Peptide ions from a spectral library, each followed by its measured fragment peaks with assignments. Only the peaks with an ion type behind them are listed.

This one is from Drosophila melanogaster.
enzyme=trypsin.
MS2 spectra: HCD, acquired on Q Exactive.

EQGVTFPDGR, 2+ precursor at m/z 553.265
1) 101.071   5 <imm. Q>
2) 102.055   23 <a1>
3) 112.087   14 <imm. R-NH3>
4) 120.081   100 <imm. F>
5) 158.092   16 <y1-NH3>
6) 175.119   65 <y1>
7) 232.141   40 <y2>
8) 240.098   13 <b2-H2O>
9) 297.120   10 <b3-H2O>
10) 347.168   4 <y3>
11) 427.193   9 <y4-NH3>
12) 444.222   16 <y4>
13) 591.288   6 <y5>
14) 692.339   15 <y6>
15) 848.423   9 <y8>
Match confidence: 0.99

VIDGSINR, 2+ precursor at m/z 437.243
1) 158.092   12 <y1-NH3>
2) 173.056   6 <int DG>
3) 175.119   34 <y1>
4) 185.165   100 <a2>
5) 201.122   4 <int SI>
6) 213.159   11 <b2>
7) 228.134   6 <int IN>
8) 242.077   8 <int DGS-H2O>
9) 260.087   16 <int DGS>
10) 272.136   25 <y2-NH3>
11) 289.161   7 <y2>
12) 373.173   5 <int IDGS>
13) 402.248   10 <y3>
14) 489.281   5 <y4>
15) 528.286   7 <y5-H2O>
16) 546.298   90 <y5>
17) 643.319   5 <y6-H2O>
18) 661.326   87 <y6>
19) 774.412   10 <y7>
Match confidence: 0.99

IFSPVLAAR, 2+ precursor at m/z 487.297
1) 120.081   100 <imm. F>
2) 158.092   12 <y1-NH3>
3) 169.133   18 <int PV-CO>
4) 175.119   39 <y1>
5) 197.129   24 <int PV>
6) 233.165   36 <a2>
7) 261.159   21 <b2>
8) 284.161   20 <int SPV>
9) 317.191   13 <y3>
10) 430.277   48 <y4>
11) 529.343   25 <y5>
12) 626.401   40 <y6>
13) 713.435   62 <y7>
14) 860.495   14 <y8>
Match confidence: 0.99